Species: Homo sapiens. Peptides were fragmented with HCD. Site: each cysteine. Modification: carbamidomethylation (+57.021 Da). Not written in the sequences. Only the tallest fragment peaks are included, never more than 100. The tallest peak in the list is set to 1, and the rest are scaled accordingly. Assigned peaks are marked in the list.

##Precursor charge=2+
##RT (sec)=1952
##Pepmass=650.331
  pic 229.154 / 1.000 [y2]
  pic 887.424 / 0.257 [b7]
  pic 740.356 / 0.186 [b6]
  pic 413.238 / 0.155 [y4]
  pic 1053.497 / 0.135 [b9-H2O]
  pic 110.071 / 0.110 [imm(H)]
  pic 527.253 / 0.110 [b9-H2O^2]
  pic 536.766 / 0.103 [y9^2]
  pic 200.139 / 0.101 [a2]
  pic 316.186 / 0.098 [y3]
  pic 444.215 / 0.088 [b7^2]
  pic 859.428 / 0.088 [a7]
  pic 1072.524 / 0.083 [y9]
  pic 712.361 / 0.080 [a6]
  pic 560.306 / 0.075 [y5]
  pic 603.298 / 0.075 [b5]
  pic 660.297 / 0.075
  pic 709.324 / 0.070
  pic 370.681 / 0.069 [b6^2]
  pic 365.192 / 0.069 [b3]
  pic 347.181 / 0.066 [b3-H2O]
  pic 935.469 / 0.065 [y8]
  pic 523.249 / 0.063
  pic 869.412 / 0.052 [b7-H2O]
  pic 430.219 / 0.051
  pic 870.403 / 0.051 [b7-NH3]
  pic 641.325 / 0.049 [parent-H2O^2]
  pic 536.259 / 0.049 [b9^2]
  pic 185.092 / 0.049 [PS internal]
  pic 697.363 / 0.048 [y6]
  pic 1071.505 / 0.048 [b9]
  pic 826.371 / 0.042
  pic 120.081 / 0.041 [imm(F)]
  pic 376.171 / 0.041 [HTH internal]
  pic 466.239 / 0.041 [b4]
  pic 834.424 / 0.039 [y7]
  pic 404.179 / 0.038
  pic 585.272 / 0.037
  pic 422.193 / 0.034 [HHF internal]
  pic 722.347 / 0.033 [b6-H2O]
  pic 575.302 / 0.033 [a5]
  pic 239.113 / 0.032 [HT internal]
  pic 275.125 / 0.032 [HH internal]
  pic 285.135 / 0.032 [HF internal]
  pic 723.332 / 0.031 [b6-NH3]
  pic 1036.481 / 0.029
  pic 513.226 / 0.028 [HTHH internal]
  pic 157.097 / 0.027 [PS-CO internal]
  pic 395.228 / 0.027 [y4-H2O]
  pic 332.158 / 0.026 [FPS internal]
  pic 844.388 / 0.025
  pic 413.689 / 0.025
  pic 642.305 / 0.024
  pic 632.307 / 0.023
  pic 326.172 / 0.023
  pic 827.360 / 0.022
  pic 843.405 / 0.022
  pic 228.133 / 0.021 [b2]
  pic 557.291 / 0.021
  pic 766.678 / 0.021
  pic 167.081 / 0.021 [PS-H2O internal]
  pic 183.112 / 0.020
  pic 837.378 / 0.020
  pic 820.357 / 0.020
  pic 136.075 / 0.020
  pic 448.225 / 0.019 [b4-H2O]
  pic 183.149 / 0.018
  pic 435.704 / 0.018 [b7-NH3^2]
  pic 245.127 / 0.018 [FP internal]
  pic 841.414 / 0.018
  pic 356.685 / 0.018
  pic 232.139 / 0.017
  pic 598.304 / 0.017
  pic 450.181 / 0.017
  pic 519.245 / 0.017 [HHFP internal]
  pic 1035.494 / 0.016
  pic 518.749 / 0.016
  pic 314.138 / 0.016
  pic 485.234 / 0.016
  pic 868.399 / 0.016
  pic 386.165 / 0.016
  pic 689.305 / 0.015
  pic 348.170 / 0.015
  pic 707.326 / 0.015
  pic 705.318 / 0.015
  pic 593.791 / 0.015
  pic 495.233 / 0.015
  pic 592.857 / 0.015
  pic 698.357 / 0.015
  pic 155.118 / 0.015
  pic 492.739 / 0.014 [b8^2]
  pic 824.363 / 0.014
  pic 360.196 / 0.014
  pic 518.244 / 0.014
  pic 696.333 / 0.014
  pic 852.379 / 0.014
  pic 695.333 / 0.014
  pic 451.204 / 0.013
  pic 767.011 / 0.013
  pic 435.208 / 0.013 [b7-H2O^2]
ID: NLHTHHFPSPL
How sure: 99%
Also possible: none in contention
Modifications: none | Molecular formula: C60H86N18O15 | Explained intensity: 78% | Source protein: Stromal cell-derived factor 2-like protein 1 (SDF2L1, Q9HCN8) | Taxon: Homo sapiens | Measured neutral mass: 1298.647 Da | Residues the ladder does not order: N1-L2, P10-L11